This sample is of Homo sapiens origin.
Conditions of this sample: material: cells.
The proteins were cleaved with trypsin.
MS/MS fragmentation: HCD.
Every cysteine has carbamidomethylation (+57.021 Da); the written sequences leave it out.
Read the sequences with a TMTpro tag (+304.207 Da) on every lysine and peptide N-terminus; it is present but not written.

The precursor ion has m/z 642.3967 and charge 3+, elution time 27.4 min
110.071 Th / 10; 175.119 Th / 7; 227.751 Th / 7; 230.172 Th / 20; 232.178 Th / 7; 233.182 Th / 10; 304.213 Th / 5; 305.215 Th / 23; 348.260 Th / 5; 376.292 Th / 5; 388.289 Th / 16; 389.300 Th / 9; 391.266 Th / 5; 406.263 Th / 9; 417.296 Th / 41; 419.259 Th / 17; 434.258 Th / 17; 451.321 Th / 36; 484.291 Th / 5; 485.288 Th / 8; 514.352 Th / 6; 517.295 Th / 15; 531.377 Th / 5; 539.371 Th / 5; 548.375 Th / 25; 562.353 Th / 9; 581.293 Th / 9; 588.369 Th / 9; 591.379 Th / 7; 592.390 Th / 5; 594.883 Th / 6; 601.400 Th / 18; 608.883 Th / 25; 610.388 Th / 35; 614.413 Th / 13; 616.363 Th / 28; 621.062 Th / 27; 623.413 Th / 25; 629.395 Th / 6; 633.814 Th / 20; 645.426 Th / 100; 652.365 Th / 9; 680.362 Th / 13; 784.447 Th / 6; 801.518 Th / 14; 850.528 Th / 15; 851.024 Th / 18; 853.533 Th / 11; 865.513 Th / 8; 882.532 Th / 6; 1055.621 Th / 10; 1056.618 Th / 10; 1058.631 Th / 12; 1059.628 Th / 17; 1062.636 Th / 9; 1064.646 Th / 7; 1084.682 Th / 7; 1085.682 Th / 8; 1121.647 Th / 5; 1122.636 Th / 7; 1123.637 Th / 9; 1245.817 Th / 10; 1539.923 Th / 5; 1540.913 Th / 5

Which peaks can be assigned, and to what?
y1 +K 451.321 | y2 +P 548.375 | y3 +P 645.426 | y4^2 +K 539.371 | y6 +PA 1245.817 | y6^2 623.413 | b1 +E 434.258 | b2 +M(ox) 581.293 | b3 +V 680.362 | b2-64 517.295 | b3-64 616.363 | a1 406.263 | a3 652.365 | prec-64^3 621.062 | int(PAK) 601.400 | cleaved tag 305.215

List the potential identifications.
1) EM(ox)VPAKPPK (0.99)

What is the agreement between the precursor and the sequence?
A theoretical m/z of 642.3952 puts the error at +2.4 ppm.

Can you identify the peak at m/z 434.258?
The peak at m/z 434.258 belongs to b1, i.e. the first residue (E), charge 1+.

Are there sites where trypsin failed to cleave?
No missed cleavages.

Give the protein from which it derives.
2-hydroxyacyl-CoA lyase 2 (ILVBL, A1L0T0), residues 222 to 230.